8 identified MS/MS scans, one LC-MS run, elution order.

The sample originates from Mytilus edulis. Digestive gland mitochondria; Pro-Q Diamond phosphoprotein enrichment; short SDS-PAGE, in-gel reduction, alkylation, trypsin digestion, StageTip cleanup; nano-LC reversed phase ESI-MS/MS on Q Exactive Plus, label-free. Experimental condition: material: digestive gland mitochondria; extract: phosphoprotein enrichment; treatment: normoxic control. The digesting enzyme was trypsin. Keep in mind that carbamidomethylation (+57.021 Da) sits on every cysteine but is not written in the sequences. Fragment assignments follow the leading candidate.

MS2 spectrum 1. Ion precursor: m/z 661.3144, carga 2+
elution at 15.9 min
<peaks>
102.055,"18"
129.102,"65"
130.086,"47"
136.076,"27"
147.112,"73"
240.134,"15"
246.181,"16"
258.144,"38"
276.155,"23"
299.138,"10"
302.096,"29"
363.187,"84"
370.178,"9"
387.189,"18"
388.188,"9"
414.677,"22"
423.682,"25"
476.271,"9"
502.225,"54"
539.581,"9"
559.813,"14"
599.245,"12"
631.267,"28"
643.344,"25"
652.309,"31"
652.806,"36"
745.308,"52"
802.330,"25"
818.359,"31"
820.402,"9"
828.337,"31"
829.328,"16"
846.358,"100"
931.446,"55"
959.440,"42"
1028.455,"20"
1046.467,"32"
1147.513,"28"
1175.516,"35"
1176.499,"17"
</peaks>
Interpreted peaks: 147.112: y1 +K; 276.155: y2 +E; 363.187: y3 +S; 476.271: y4 +I; 820.402: y7 +ENT; 502.225: b4; 631.267: b5 +E; 745.308: b6 +N; 846.358: b7 +T; 423.682: b7(2+); 959.440: b8 +I; 1046.467: b9 +S; 1175.516: b10 +E; 129.102: y1-18; 130.086: y1-17; 258.144: y2-18; 1147.513: y10-18; 829.328: b7-17; 414.677: b7-18(2+); 1028.455: b9-18; 818.359: a7; 931.446: a8; 652.309: parent-18(2+); 652.806: parent-17(2+); 102.055: imm. E
Plausible peptides:
1) RETDENTISEK, probability 99%
Modifications: none
Monoisotopic mass: 1320.6157 Da
Mass error: -1.1 ppm
Intensity explained: 78%
Cleavages seen: 7 of 10

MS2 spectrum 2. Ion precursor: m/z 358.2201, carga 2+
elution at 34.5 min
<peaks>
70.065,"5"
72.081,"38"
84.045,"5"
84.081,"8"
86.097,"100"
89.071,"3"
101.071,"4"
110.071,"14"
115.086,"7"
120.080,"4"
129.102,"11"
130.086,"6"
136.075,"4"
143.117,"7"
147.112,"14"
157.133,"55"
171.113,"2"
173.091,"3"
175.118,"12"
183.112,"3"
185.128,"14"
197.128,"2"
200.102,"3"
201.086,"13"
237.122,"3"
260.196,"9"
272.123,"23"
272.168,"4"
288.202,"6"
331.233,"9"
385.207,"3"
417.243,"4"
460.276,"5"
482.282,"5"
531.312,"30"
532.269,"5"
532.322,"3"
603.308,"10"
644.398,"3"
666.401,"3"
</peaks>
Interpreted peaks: 147.112: y1 +K; 260.196: y2 +L; 331.233: y3 +A; 460.276: y4 +E; 531.312: y5 +A; 644.398: y6 +L; 185.128: b2 +AL; 385.207: b4 +AE; 129.102: y1-18; 130.086: y1-17; 157.133: a2; 173.091: int. AE-28; 201.086: int. AE; 272.123: int. AEA; 84.045: imm. E-18; 84.081: imm. K-17; 86.097: imm. L/I
Plausible peptides:
1) ALAEALK, probability 95%
2) AIAEALK, probability 5%
Modifications: none
Monoisotopic mass: 714.4276 Da
Mass error: -2.7 ppm
Intensity explained: 67%
Cleavages seen: 6 of 6

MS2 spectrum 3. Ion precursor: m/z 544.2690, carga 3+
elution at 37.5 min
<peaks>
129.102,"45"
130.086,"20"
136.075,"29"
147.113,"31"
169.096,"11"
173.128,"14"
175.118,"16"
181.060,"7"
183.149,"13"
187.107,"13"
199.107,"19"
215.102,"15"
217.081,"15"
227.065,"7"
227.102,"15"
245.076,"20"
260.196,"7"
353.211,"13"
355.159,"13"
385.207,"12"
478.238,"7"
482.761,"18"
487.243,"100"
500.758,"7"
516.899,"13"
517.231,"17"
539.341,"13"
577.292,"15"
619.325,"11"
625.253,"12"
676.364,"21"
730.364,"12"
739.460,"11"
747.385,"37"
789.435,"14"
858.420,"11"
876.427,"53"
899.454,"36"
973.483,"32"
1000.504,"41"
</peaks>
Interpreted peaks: 147.113: y1 +K; 899.454: y8; 1000.504: y9 +T; 500.758: y9(2+); 215.102: b2 +VD; 129.102: y1-18; 130.086: y1-17; 187.107: a2
Plausible peptides:
1) VDESSLTGESDHVKK, probability 90%
Modifications: none
Monoisotopic mass: 1629.7846 Da
Mass error: +0.4 ppm
Intensity explained: 25%
Cleavages seen: 4 of 14

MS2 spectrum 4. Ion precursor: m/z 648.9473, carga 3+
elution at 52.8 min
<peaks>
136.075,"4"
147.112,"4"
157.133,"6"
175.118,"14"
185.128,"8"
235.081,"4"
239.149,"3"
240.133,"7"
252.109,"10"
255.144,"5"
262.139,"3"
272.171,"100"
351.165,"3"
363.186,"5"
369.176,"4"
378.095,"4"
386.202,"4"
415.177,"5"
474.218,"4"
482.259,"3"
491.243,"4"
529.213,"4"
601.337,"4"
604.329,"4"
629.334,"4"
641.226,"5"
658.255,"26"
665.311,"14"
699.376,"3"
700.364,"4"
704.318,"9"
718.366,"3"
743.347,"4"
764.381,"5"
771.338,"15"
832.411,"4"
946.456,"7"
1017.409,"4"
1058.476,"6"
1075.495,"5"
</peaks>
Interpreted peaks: 175.118: y1 +R; 272.171: y2 +P; 704.318: y6; 386.202: b3 +QKE; 255.144: y2-17; 1017.409: y9-64; 239.149: b2-18; 240.133: b2-17; 369.176: b3-17; 482.259: b4-17; 629.334: b5-17; 699.376: b6-18; 700.364: b6-17; 378.095: int. M(ox)DD
Plausible peptides:
1) QKEIFAM(ox)DDM(ox)SETDPR, probability 90%
Modifications: oxidation on M7 and oxidation on M10
Monoisotopic mass: 1943.8241 Da
Mass error: -2.1 ppm
Intensity explained: 50%
Cleavages seen: 4 of 15

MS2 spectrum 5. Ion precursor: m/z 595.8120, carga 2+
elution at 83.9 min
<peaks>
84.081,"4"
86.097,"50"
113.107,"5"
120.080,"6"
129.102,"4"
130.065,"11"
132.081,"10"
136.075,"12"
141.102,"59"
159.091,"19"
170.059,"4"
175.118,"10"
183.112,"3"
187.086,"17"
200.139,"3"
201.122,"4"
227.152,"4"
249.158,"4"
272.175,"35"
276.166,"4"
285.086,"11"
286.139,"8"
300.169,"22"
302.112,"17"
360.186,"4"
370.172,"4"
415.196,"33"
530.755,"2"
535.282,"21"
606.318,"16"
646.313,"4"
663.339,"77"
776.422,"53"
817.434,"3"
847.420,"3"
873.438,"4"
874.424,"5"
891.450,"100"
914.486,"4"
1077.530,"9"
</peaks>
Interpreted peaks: 175.118: y1 +R; 276.166: y2 +T; 535.282: y5 +GTT; 606.318: y6 +A; 663.339: y7 +G; 776.422: y8 +L; 891.450: y9 +D; 1077.530: y10 +W; 300.169: b2 +LW; 415.196: b3 +D; 360.186: y3-17; 646.313: y7-17; 873.438: y9-18; 874.424: y9-17; 530.755: y10-17(2+); 272.175: a2; 286.139: int. DLG; 302.112: int. WD; 86.097: imm. L/I; 159.091: imm. W
Plausible peptides:
1) LWDLGAGTTTR, probability 99%
Modifications: none
Monoisotopic mass: 1189.6091 Da
Mass error: +0.3 ppm
Intensity explained: 74%
Cleavages seen: 8 of 10

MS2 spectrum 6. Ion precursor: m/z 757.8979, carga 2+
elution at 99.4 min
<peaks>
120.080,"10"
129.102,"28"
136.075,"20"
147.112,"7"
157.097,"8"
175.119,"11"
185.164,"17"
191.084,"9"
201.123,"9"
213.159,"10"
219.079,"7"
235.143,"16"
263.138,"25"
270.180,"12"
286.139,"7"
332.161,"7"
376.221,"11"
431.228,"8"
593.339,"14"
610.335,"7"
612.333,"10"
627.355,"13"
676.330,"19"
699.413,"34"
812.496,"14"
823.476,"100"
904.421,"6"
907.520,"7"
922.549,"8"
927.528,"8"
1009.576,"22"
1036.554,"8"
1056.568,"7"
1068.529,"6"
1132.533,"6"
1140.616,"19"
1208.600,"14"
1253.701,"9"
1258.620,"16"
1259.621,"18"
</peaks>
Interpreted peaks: 147.112: y1 +K; 676.330: y6; 904.421: y8 +NN; 1132.533: y10 +DI; 213.159: b2 +VL; 270.180: b3 +G; 129.102: y1-18; 612.333: y6-64; 1068.529: y10-64; 185.164: a2
Plausible peptides:
1) VLGLDINNPGDM(ox)LK, probability 90%
Modifications: oxidation on M12
Monoisotopic mass: 1513.7810 Da
Mass error: +0.1 ppm
Intensity explained: 21%
Cleavages seen: 6 of 13

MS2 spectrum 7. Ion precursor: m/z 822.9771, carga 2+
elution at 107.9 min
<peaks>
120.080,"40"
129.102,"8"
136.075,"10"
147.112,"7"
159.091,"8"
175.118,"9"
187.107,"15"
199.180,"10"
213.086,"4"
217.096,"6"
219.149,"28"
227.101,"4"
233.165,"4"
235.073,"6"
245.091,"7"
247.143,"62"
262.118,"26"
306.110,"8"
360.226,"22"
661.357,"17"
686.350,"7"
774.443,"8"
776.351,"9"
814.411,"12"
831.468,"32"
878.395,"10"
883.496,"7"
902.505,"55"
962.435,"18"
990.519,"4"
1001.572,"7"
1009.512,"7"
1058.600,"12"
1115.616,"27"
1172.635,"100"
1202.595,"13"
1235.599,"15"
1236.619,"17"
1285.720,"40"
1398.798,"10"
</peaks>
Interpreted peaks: 175.118: y1 +R; 661.357: y7; 774.443: y8 +L; 831.468: y9 +G; 902.505: y10 +A; 1001.572: y11 +V; 1058.600: y12 +G; 1115.616: y13 +G; 1172.635: y14 +G; 1285.720: y15 +I; 1398.798: y16 +I; 247.143: b2 +VF; 360.226: b3 +I; 219.149: a2; 120.080: imm. F
Plausible peptides:
1) VFIIGGGVAGLSAVGTAR, probability 99%
Modifications: none
Monoisotopic mass: 1643.9359 Da
Mass error: +2.3 ppm
Intensity explained: 66%
Cleavages seen: 11 of 17

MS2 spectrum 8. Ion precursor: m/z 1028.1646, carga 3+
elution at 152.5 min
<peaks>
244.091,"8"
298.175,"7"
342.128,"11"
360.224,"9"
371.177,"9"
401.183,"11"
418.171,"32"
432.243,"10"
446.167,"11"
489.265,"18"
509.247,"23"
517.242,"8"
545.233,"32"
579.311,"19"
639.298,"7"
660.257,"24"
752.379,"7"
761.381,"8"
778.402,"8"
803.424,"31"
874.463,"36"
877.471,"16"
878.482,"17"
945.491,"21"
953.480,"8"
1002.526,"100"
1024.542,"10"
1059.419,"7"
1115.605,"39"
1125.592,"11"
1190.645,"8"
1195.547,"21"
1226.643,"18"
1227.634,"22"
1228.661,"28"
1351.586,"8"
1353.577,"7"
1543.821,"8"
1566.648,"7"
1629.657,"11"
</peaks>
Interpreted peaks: 360.224: y4; 489.265: y5 +E; 803.424: y8 +NSI; 874.463: y9 +A; 945.491: y10 +A; 1002.526: y11 +G; 1115.605: y12 +L; 446.167: b4; 545.233: b5 +V; 660.257: b6 +D; 418.171: a4; 517.242: a5; 244.091: int. EN; 298.175: int. PTV; 342.128: int. DPE; 401.183: int. DWV; 639.298: int. PEDPTV
Plausible peptides:
1) GSDWVDPEDPTVIAENELLGAANSIEAAAK, probability 90%
Modifications: none
Monoisotopic mass: 3081.4779 Da
Mass error: -1.9 ppm
Intensity explained: 58%
Cleavages seen: 10 of 29